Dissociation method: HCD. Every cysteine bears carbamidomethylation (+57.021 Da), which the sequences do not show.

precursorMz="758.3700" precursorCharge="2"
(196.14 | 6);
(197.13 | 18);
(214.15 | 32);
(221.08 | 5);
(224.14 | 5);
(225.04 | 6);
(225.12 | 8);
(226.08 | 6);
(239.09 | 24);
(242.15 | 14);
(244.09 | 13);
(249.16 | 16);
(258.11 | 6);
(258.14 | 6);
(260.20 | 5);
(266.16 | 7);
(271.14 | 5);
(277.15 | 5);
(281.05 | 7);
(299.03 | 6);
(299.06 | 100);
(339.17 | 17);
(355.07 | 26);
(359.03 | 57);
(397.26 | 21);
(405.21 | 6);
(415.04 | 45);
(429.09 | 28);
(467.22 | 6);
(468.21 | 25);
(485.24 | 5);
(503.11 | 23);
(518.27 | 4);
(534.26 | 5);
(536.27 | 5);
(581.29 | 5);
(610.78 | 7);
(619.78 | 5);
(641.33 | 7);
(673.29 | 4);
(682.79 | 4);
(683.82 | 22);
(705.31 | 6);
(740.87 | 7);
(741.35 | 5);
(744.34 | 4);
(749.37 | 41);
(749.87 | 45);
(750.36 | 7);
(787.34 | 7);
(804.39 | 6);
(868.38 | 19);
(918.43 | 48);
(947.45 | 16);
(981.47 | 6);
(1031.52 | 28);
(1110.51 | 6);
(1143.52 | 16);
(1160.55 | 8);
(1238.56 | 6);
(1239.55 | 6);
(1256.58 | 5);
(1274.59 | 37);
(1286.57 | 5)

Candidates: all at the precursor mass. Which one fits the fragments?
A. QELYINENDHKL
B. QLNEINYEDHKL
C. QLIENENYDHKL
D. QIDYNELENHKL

B, QLNEINYEDHKL. Tally of matched b and y ions: 4 for A, 10 for B, 5 for C and 4 for D.

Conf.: 0.99
Peak assignments:
- 214.15: a2+
- 224.14: b2-H2O+
- 225.12: b2-NH3+
- 226.08: int NE-H2O
- 242.15: b2+
- 244.09: int NE
- 260.20: y2+
- 266.16: int HK
- 339.17: b3-NH3+
- 397.26: y3+
- 467.22: b4-H2O+
- 468.21: b4-NH3+
- 485.24: b4+
- 581.29: b5-NH3+
- 619.78: b10-H2O++
- 641.33: y5+
- 683.82: b11-H2O++
- 749.37: precursor-H2O++
- 749.87: precursor-NH3++
- 804.39: y6+
- 918.43: y7+
- 1031.52: y8+
- 1143.52: y9-NH3+
- 1160.55: y9+
- 1238.56: b10-H2O+
- 1239.55: b10-NH3+
- 1256.58: y10-H2O+
- 1274.59: y10+